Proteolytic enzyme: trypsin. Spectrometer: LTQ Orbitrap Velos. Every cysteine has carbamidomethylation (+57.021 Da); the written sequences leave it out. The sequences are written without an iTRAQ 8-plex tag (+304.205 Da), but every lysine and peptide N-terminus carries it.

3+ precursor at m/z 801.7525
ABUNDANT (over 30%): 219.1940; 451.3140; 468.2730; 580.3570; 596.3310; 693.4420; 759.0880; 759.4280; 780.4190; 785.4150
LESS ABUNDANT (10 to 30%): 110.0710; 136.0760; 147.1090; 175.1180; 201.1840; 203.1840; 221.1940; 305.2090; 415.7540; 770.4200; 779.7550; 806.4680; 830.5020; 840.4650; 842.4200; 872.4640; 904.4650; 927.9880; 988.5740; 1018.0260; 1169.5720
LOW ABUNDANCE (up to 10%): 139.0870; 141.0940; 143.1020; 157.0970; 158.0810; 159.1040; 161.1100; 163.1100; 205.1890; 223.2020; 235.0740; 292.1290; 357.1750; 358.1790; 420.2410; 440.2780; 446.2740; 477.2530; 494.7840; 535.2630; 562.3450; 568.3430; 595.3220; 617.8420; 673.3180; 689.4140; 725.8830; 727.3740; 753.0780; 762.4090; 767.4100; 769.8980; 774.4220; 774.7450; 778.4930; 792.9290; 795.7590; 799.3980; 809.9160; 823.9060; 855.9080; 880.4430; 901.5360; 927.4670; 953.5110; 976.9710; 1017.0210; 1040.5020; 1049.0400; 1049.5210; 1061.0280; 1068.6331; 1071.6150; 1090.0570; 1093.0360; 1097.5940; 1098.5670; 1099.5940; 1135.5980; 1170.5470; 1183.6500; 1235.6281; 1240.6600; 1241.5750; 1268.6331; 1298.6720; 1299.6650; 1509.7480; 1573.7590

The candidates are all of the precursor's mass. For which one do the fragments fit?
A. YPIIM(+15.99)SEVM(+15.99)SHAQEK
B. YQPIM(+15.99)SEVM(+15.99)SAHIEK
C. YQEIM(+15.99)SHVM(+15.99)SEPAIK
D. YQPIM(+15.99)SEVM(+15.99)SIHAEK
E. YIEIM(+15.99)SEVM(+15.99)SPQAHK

Choice B, YQPIM(+15.99)SEVM(+15.99)SAHIEK. Matched b and y fragment ions: 4 for A, 22 for B, 5 for C, 17 for D and 3 for E.

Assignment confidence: 0.99
Fragment matches: 110.0710 imm H, 136.0760 imm Y, 305.2090 intact tag, 358.1790 int(PIM(+15.99)), 415.7540 y4^2, 440.2780 a1, 451.3140 y1, 468.2730 b1, 494.7840 y6^2, 562.3450 y2-18, 568.3430 a2, 580.3570 y2, 596.3310 b2, 617.8420 y8^2, 673.3180 int(PIM(+15.99)SEV), 693.4420 y3, 725.8830 y10^2, 780.4190 prec-64^3, 795.7590 prec-18^3, 799.3980 y11^2, 806.4680 b4, 830.5020 y4, 855.9080 b12^2, 872.4640 y13-64^2, 901.5360 y5, 904.4650 y13^2, 953.5110 b5, 976.9710 b14^2, 988.5740 y6, 1135.5980 y7, 1169.5720 b7, 1268.6331 b8, 1509.7480 b11-64, 1573.7590 b11